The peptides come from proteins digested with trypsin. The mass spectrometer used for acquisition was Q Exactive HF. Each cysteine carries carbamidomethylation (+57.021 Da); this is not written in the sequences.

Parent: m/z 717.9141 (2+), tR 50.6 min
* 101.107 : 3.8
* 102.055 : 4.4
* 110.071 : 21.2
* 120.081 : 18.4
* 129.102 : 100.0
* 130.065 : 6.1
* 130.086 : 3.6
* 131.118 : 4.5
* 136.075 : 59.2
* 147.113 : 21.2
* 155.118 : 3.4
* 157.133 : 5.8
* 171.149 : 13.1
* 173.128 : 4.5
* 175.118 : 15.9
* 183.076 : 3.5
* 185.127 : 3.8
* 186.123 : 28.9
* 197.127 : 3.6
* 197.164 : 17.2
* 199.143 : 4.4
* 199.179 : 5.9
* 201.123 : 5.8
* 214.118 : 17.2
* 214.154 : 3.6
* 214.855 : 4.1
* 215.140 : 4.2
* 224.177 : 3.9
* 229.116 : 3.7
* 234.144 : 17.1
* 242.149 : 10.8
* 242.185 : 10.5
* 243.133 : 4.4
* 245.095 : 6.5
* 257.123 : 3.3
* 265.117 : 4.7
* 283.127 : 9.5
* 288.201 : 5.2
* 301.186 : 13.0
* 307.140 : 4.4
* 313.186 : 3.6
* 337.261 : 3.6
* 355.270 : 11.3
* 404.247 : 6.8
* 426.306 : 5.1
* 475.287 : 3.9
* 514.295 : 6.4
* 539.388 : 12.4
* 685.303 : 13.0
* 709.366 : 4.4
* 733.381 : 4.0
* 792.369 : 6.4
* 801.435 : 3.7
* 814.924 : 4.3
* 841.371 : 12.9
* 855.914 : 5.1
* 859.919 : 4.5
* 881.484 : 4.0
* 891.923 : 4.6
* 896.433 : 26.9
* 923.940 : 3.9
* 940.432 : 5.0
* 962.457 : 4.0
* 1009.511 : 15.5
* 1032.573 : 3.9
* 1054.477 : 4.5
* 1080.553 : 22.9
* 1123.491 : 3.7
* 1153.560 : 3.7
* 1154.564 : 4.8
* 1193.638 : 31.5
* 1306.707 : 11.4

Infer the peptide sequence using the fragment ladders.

Converting the precursor at m/z 717.9141 (2+) to neutral mass gives 1433.814 Da.

Here is the y series, read from the C-terminus and starting from water plus a proton (19.018):
y1 147.113: +128.095 = K
y2 234.144: +87.031 = S
y4 404.247: +170.103 = maybe A + V, or G + L/I; order not shown
y5 475.287: +71.040 = A
y ion 896.433: +421.146 = a gap of unknown composition
y ion 1009.511: +113.078 = L/I
y ion 1080.553: +71.042 = A
y ion 1193.638: +113.085 = L/I
y ion 1306.707: +113.069 = L/I
From the last y ion to the intact peptide (MH+): 128.11 = K

b ladder as read from the N-terminus, with a proton (1.007) as the base:
b2 242.185: +241.178 = maybe K + L/I; order not shown
b3 355.270: +113.085 = L/I
b4 426.306: +71.036 = A
b5 539.388: +113.082 = L/I

These steps get as far as KLLAL(421.146 Da)A(170.103 Da)SK, leaving the gaps open. Mass does not tell L from I, so L stands for either.

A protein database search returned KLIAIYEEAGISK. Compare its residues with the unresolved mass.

Gap 421.146 -> YEE (421.149)
Gap 170.103 -> GI (170.106)
The whole peptide comes to 1433.813 Da, against 1433.814 measured.

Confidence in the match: near certain, 99%
Fragment annotation: 101.107 a1, 102.055 Imm-E, 129.102 y1-18, 130.086 y1-17, 136.075 Imm-Y, 147.113 y1, 224.177 b2-18, 234.144 y2, 242.149 internal AGI, 242.185 b2, 337.261 b3-18, 355.270 b3, 404.247 y4, 426.306 b4, 475.287 y5, 539.388 b5, 896.433 y8, 1009.511 y9, 1080.553 y10, 1193.638 y11, 1306.707 y12